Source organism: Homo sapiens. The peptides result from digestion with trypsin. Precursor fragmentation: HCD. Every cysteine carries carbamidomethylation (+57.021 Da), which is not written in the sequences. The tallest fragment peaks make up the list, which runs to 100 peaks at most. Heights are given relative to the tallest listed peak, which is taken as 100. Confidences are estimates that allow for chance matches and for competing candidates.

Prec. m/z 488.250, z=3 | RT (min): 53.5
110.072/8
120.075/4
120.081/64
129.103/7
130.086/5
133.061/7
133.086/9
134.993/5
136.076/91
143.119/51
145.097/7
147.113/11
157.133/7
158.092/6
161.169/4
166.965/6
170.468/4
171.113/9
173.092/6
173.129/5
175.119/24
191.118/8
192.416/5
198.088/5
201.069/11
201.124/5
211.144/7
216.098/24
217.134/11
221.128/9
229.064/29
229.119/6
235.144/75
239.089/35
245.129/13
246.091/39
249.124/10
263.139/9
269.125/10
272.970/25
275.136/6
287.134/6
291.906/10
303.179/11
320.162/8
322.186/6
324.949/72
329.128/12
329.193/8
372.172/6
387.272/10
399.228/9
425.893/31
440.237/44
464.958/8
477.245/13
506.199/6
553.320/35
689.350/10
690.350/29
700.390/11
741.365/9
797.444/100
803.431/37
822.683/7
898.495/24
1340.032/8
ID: MNTAFTPFLHQR (90%)
PTMs: none; Calculated monoisotopic mass: 1461.7187 Da; Share of listed intensity explained: 36%; Cleavages seen: 8 of 11; From protein: Folliculin (FLCN, Q8NFG4); Protein positions: 222-233; Species: Homo sapiens; Neutral mass: 1461.728 Da
Peak identities: 175.119: y1; 303.179: y2; 440.237: y3; 553.320: y4; 700.390: y5; 797.444: y6; 399.228: y6^2+; 898.495: y7; 246.091: b2; 158.092: y1-17; 229.064: b2-17; 329.128: b3-18; 269.125: internal NTA-18; 287.134: internal NTA; 320.162: internal TAF; 110.072: immonium H; 120.081: immonium F